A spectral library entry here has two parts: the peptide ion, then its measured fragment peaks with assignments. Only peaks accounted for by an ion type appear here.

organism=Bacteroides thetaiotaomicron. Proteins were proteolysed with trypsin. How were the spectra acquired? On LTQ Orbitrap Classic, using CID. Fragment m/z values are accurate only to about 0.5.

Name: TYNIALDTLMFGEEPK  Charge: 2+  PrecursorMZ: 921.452
355.2[26.49] = y3-H2O
373.3[26.59] = y3
502.4[23.60] = y4
559.4[80.18] = y5
563.3[18.96] = b5
658.3[24.65] = b6-H2O
676.4[28.37] = b6
706.4[80.62] = y6
707.5[15.27] = y6 isotope
791.3[16.16] = b7
837.4[100.00] = y7
838.4[15.69] = y7 isotope
892.5[16.24] = b8
912.5[14.97] = parent-H2O²⁺
950.5[22.25] = y8
987.4[31.57] = b9-H2O
1005.5[46.34] = b9
1051.5[31.67] = y9
1118.4[23.50] = b10-H2O
1136.6[51.27] = b10
1137.7[13.73] = b10 isotope
1148.5[18.31] = y10-H2O
1166.6[74.51] = y10
1167.6[19.98] = y10 isotope
1265.5[23.36] = b11-H2O
1279.6[50.24] = y11
1280.6[15.42] = y11 isotope
1283.6[54.30] = b11
1284.5[19.87] = b11 isotope
1340.5[29.25] = b12
1350.7[59.13] = y12
1351.7[21.98] = y12 isotope
1469.6[87.65] = b13
1470.6[32.67] = b13 isotope
1580.7[14.36] = b14-H2O
1598.6[97.22] = b14
1599.7[50.59] = b14 isotope
Assignment confidence: 99%

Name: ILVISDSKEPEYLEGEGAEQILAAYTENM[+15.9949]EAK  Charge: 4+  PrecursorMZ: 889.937
608.3[16.72] = y5
688.0[27.00] = b12²⁺
737.4[24.94] = y6
744.7[34.96] = b13²⁺
809.0[44.41] = b14²⁺
837.4[11.61] = b15²⁺
838.3[39.79] = y7
878.2[40.60] = y16²⁺
930.7[20.63] = b17²⁺
942.7[15.36] = y17²⁺
966.2[18.85] = b18²⁺
971.2[100.00] = y18²⁺
985.6[14.86] = b9
1001.4[30.74] = y8
1035.5[30.15] = y19²⁺
1040.5[20.31] = y28³⁺
1072.3[25.34] = y9
1078.2[27.00] = y29³⁺
1111.1[17.11] = y30³⁺
1143.4[13.06] = y10
1243.4[24.49] = b23²⁺
1360.4[11.85] = b25²⁺
Assignment confidence: 99%